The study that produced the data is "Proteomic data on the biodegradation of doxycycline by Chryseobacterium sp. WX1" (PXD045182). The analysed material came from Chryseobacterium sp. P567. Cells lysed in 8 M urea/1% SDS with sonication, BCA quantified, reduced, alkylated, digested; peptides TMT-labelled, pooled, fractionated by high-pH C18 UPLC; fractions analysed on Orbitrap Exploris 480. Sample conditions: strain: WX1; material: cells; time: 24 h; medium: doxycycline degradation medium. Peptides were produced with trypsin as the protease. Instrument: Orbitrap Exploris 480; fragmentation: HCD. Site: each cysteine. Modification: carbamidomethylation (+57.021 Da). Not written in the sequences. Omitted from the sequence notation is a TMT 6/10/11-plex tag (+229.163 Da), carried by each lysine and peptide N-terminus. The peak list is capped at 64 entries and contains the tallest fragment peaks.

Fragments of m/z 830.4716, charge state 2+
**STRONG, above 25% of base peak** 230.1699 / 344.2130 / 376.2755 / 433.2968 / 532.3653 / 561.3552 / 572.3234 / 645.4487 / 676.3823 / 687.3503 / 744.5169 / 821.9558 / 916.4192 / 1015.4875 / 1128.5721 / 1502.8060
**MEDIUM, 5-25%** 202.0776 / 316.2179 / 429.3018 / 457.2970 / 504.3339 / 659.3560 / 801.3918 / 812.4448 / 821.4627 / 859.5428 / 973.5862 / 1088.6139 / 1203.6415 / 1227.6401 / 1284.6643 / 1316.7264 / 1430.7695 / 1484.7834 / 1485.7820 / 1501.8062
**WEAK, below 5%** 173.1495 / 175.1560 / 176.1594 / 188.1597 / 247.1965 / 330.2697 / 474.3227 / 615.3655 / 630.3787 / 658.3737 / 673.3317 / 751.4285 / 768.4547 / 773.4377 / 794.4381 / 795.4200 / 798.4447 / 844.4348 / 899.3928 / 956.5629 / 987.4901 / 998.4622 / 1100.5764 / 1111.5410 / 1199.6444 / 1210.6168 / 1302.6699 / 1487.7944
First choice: NLDDNDVLVGK (99%)
Monoisotopic mass: 1658.9245 Da | Share of listed intensity explained: 67% | Backbone bonds with an ion: 10 of 10 | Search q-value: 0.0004 | Order not fixed by the main ion series: none
Fragment ions:
- 230.17: intact tag
- 316.22: a1
- 344.21: b1
- 376.28: y1
- 429.30: a2
- 433.30: y2
- 457.30: b2
- 532.37: y3
- 572.32: b3
- 645.45: y4
- 659.36: a4
- 687.35: b4
- 744.52: y5
- 801.39: b5
- 821.46: parent-H2O++
- 821.96: parent-NH3++
- 859.54: y6
- 899.39: b6-NH3
- 916.42: b6
- 956.56: y7-NH3
- 973.59: y7
- 987.49: a7
- 998.46: b7-NH3
- 1015.49: b7
- 1088.61: y8
- 1100.58: a8
- 1111.54: b8-NH3
- 1128.57: b8
- 1199.64: a9
- 1203.64: y9
- 1210.62: b9-NH3
- 1227.64: b9
- 1284.66: b10
- 1316.73: y10